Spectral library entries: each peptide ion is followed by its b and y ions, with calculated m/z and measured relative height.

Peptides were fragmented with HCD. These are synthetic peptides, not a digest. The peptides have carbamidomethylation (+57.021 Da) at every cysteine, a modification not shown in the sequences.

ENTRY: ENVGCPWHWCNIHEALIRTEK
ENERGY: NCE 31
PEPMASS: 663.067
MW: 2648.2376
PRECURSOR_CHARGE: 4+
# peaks
(147.113) 4 <y1>
(244.093) 27 <b2>
(343.161) 2 <b3>
(533.304) 3 <y4>
(548.809) 16 <y9^2+>
(602.974) 15 <y14^3+>
(605.351) 2 <y10^2+>
(646.388) 5 <y5>
(662.373) 3 <y11^2+>
(665.000) 5 <y15^3+>
(697.351) 100 <y16^3+>
(742.388) 10 <y12^2+>
(750.695) 28 <y17^3+>
(759.472) 6 <y6>
(769.702) 89 <y18^3+>
(802.725) 27 <y19^3+>
(830.509) 15 <y7>
(835.428) 29 <y13^2+>
(840.739) 3 <y20^3+>
(903.957) 38 <y14^2+>
(959.552) 16 <y8>
(996.997) 4 <y15^2+>
(1045.523) 22 <y16^2+>
(1096.611) 7 <y9>

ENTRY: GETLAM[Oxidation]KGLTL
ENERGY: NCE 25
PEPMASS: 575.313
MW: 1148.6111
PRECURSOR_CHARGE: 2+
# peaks
(132.102) 17 <y1>
(187.071) 31 <b2>
(233.150) 85 <y2>
(288.119) 47 <b3>
(346.234) 2 <y3>
(375.215) 2 <y7^2+>
(401.203) 11 <b4>
(403.255) 1 <y4>
(431.757) 12 <y8^2+>
(459.242) 7 <b9^2+>
(472.240) 9 <b5>
(482.281) 44 <y9^2+>
(509.766) 43 <b10^2+>
(531.350) 13 <y5>
(546.802) 1 <y10^2+>
(619.276) 5 <b6>
(678.385) 32 <y6>
(747.371) 4 <b7>
(749.423) 100 <y7>
(804.392) 11 <b8>
(862.507) 32 <y8>
(917.476) 70 <b9>
(963.554) 20 <y9>
(1018.524) 14 <b10>

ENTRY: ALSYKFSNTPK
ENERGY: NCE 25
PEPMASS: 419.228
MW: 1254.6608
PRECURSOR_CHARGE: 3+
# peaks
(147.113) 1 <y1>
(185.128) 14 <b2>
(244.166) 8 <y2>
(272.160) 1 <b3>
(282.163) 1 <b5^2+>
(345.213) 1 <y3>
(347.182) 1 <y6^2+>
(399.213) 1 <b7^2+>
(411.229) 19 <y7^2+>
(459.256) 1 <y4>
(492.761) 8 <y8^2+>
(536.277) 100 <y9^2+>
(546.288) 8 <y5>
(563.319) 1 <b5>
(592.819) 13 <y10^2+>
(693.357) 20 <y6>
(710.387) 1 <b6>
(797.419) 1 <b7>
(821.452) 9 <y7>
(984.515) 1 <y8>
(1071.547) 1 <y9>

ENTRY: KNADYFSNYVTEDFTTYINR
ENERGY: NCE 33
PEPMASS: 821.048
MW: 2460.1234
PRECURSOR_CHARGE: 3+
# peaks
(175.119) 38 <y1>
(243.145) 5 <b2>
(289.162) 36 <y2>
(314.182) 5 <b3>
(370.174) 3 <b6^2+>
(402.246) 41 <y3>
(413.690) 2 <b7^2+>
(429.209) 14 <b4>
(552.243) 24 <b9^2+>
(565.309) 59 <y4>
(579.775) 3 <y9^2+>
(592.273) 33 <b5>
(601.777) 2 <b10^2+>
(652.301) 11 <b11^2+>
(666.357) 83 <y5>
(739.341) 29 <b6>
(767.405) 100 <y6>
(826.373) 15 <b7>
(914.473) 59 <y7>
(940.416) 69 <b8>
(1029.500) 53 <y8>
(1103.479) 49 <b9>
(1158.543) 30 <y9>
(1202.548) 16 <b10>
(1259.590) 67 <y10>
(1358.659) 9 <y11>

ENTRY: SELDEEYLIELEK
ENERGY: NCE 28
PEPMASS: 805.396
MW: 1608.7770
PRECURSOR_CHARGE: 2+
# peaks
(147.113) 12 <y1>
(217.082) 100 <b2>
(276.155) 10 <y2>
(330.166) 17 <b3>
(389.239) 16 <y3>
(445.193) 17 <b4>
(518.282) 43 <y4>
(574.235) 7 <b5>
(631.366) 30 <y5>
(697.359) 7 <y11^2+>
(703.278) 7 <b6>
(744.450) 26 <y6>
(866.341) 5 <b7>
(907.513) 45 <y7>
(979.425) 8 <b8>
(1036.556) 34 <y8>
(1092.510) 4 <b9>
(1165.599) 27 <y9>
(1280.626) 55 <y10>
(1393.710) 32 <y11>

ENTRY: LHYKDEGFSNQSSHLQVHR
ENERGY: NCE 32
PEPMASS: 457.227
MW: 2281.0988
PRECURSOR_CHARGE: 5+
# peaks
(175.119) 50 <y1>
(206.127) 5 <y3^2+>
(251.150) 90 <b2>
(263.821) 10 <y6^3+>
(270.156) 4 <y4^2+>
(292.831) 3 <y7^3+>
(312.178) 59 <y2>
(326.698) 12 <y5^2+>
(329.171) 4 <b5^2+>
(393.693) 6 <b6^2+>
(395.228) 71 <y6^2+>
(411.246) 39 <y3>
(414.214) 24 <b3>
(422.203) 16 <b7^2+>
(438.744) 51 <y7^2+>
(482.260) 100 <y8^2+>
(495.738) 26 <b8^2+>
(539.305) 66 <y4>
(546.289) 16 <y9^2+>
(596.275) 14 <b10^2+>
(603.310) 10 <y10^2+>
(646.826) 11 <y11^2+>
(652.389) 72 <y5>
(657.336) 9 <b5>
(703.336) 5 <b18^3+>
(789.448) 9 <y6>
(843.400) 4 <b7>
(876.480) 7 <y7>
(990.468) 4 <b8>

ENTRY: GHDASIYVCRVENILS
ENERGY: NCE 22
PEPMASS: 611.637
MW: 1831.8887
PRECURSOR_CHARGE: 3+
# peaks
(106.050) 2 <y1>
(110.071) 1 <immonium H>
(195.088) 4 <b2>
(219.134) 11 <y2>
(310.115) 2 <b3>
(372.669) 1 <b7^2+>
(381.152) 2 <b4>
(422.203) 2 <b8^2+>
(468.184) 2 <b5>
(580.269) 2 <b10^2+>
(581.268) 5 <b6>
(629.803) 6 <b11^2+>
(694.325) 12 <b12^2+>
(744.331) 4 <b7>
(751.346) 99 <b13^2+>
(807.888) 100 <b14^2+>
(843.400) 2 <b8>
(864.430) 6 <b15^2+>
(990.504) 1 <y8>
(1003.430) 1 <b9>
(1258.600) 1 <b11>
(1387.642) 1 <b12>

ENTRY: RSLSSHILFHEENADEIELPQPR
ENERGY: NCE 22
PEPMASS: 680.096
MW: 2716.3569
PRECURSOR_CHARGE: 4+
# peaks
(249.145) 15 <y4^2+>
(272.172) 6 <y2>
(305.687) 5 <y5^2+>
(370.208) 3 <y6^2+>
(391.219) 3 <b7^2+>
(426.751) 6 <y7^2+>
(497.283) 100 <y4>
(579.617) 10 <b15^3+>
(610.367) 26 <y5>
(622.631) 45 <b16^3+>
(654.346) 3 <b11^2+>
(660.325) 17 <b17^3+>
(703.340) 64 <b18^3+>
(718.868) 3 <b12^2+>
(739.410) 52 <y6>
(741.034) 9 <b19^3+>
(811.408) 7 <b14^2+>
(852.494) 7 <y7>
(868.921) 11 <b15^2+>
(933.442) 71 <b16^2+>
(989.984) 13 <b17^2+>
(1054.506) 33 <b18^2+>
(1111.048) 6 <b19^2+>

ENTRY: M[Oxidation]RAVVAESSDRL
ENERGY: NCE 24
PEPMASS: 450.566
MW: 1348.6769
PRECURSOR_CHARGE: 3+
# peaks
(132.102) 3 <y1>
(188.094) 1 <b3^2+>
(237.628) 5 <b4^2+>
(245.635) 3 <y4^2+>
(287.163) 11 <b5^2+>
(288.203) 7 <y2>
(289.151) 12 <y5^2+>
(304.144) 1 <b2>
(322.681) 18 <b6^2+>
(353.672) 3 <y6^2+>
(375.181) 2 <b3>
(387.202) 10 <b7^2+>
(389.190) 5 <y7^2+>
(403.230) 13 <y3>
(430.718) 3 <b8^2+>
(438.725) 1 <y8^2+>
(474.249) 69 <b4>
(490.262) 37 <y4>
(573.318) 89 <b5>
(577.294) 100 <y5>
(609.798) 2 <b11^2+>
(644.355) 45 <b6>
(706.337) 37 <y6>
(773.397) 12 <b7>
(777.374) 25 <y7>
(860.429) 1 <b8>
(876.442) 1 <y8>

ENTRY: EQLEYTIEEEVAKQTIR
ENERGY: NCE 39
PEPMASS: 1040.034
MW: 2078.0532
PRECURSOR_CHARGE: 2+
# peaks
(175.119) 35 <y1>
(258.108) 100 <b2>
(288.203) 7 <y2>
(371.193) 28 <b3>
(389.251) 17 <y3>
(500.235) 7 <b4>
(517.309) 20 <y4>
(645.404) 19 <y5>
(716.441) 35 <y6>
(815.510) 37 <y7>
(845.912) 3 <b14^2+>
(944.552) 43 <y8>
(1073.595) 47 <y9>
(1202.638) 78 <y10>
(1315.722) 46 <y11>
(1416.769) 51 <y12>
(1579.833) 33 <y13>
(1708.875) 11 <y14>
(1821.959) 5 <y15>

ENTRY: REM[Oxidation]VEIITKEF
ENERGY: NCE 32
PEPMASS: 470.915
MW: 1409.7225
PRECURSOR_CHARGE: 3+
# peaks
(166.086) 72 <y1>
(217.097) 38 <b3^2+>
(286.151) 18 <b2>
(319.181) 4 <y5^2+>
(331.152) 5 <b5^2+>
(423.224) 31 <y3>
(433.186) 81 <b3>
(524.271) 54 <y4>
(532.255) 74 <b4>
(637.356) 27 <y5>
(661.297) 100 <b5>
(750.440) 14 <y6>
(774.381) 44 <b6>

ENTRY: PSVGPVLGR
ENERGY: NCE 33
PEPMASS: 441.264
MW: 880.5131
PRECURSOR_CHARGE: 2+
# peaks
(175.119) 7 <y1>
(185.092) 43 <b2>
(232.140) 4 <y2>
(271.176) 6 <y5^2+>
(284.160) 5 <b3>
(299.687) 2 <y6^2+>
(341.182) 5 <b4>
(345.224) 7 <y3>
(349.221) 1 <y7^2+>
(444.293) 4 <y4>
(537.303) 1 <b6>
(541.346) 39 <y5>
(598.367) 100 <y6>
(697.436) 62 <y7>
(707.409) 1 <b8>
(784.468) 90 <y8>

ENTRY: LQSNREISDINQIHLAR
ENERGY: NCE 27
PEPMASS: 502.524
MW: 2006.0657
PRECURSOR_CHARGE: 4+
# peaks
(175.119) 2 <y1>
(242.150) 12 <b2>
(246.156) 3 <y2>
(248.653) 4 <y4^2+>
(305.195) 2 <y5^2+>
(329.182) 1 <b3>
(359.240) 5 <y3>
(364.688) 2 <b6^2+>
(369.224) 1 <y6^2+>
(389.547) 1 <y10^3+>
(421.230) 1 <b7^2+>
(426.246) 5 <y7^2+>
(427.242) 1 <y11^3+>
(464.746) 1 <b8^2+>
(470.256) 1 <y12^3+>
(482.788) 8 <y8^2+>
(496.299) 17 <y4>
(522.259) 2 <b9^2+>
(522.290) 1 <y13^3+>
(540.301) 4 <y9^2+>
(560.304) 3 <y14^3+>
(578.801) 1 <b10^2+>
(583.817) 14 <y10^2+>
(589.315) 100 <y15^3+>
(609.383) 8 <y5>
(632.001) 36 <y16^3+>
(635.823) 1 <b11^2+>
(640.359) 1 <y11^2+>
(699.852) 1 <b12^2+>
(728.369) 4 <b6>
(737.442) 4 <y6>
(841.453) 1 <b7>
(851.485) 4 <y7>
(964.569) 1 <y8>
(1043.512) 1 <b9>
(1079.596) 1 <y9>
(1156.596) 1 <b10>
(1270.639) 1 <b11>